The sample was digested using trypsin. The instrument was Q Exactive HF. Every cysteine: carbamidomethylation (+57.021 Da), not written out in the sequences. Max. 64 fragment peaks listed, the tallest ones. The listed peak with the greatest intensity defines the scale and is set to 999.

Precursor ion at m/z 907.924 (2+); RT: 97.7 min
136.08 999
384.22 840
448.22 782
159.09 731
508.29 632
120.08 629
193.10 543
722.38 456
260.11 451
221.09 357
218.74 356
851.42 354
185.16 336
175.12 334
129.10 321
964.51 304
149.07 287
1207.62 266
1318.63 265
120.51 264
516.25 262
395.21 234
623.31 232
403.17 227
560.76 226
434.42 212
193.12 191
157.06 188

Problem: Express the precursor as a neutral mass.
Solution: M = (m/z − 1.00728) × 2 = 1813.833 Da.

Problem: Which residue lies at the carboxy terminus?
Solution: R = arginine.

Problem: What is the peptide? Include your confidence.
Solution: GYMQQENIEVDIYGR [99%]

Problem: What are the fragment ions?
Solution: 175.12 (y1 +R), 395.21 (y3 +YG), 508.29 (y4 +I), 623.31 (y5 +D), 722.38 (y6 +V), 851.42 (y7 +E), 964.51 (y8 +I), 221.09 (b2 +GY), 1318.63 (y11-NH3), 193.10 (a2), 260.11 (internal MQ), 136.08 (immonium Y)

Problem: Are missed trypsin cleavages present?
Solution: There are none.

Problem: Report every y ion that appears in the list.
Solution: y1, y3, y4, y5, y6, y7 and y8.

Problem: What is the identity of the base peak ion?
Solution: m/z 136.08 = immonium Y; the immonium ion of tyrosine.